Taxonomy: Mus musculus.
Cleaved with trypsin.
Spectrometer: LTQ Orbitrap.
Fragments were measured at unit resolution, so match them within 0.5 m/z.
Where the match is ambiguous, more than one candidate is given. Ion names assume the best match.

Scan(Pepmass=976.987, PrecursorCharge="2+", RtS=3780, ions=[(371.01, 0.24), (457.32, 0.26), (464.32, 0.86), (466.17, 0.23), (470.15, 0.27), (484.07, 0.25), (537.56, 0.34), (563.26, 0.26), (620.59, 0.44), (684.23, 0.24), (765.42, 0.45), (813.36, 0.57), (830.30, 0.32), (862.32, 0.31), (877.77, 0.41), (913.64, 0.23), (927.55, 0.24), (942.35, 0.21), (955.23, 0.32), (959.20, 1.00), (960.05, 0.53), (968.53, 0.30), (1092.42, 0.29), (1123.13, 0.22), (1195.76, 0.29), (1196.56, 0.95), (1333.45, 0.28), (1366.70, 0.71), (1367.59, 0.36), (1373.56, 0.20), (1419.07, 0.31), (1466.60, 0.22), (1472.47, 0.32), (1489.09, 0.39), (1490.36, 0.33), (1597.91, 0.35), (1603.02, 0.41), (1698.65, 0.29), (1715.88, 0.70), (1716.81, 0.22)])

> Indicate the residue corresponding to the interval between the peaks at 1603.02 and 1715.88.
With a residue mass of 113.08, leucine or isoleucine (L/I) matches the gap of 112.86.

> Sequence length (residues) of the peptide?
18 residues in total.

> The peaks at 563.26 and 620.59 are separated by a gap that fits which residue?
Here the gap is 57.33, a match for glycine (G) with its residue mass of 57.02.

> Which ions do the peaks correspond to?
464.32	y4
563.26	y5 +V
620.59	y6 +G
1092.42	y10
1366.70	y12 +NC(cam)
927.55	y17^2+
1333.45	b12
1603.02	b15 +GVL
1715.88	b16 +L
470.15	b5-H2O
1373.56	b13-NH3
1698.65	b16-NH3
684.23	y12^2+ or b7-NH3
1367.59	y12 M+1
1716.81	b16 M+1

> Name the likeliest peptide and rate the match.
VVSAMVNC(cam)NDDQGVLLGR(+6)
Conf.: 0.99
Also possible: none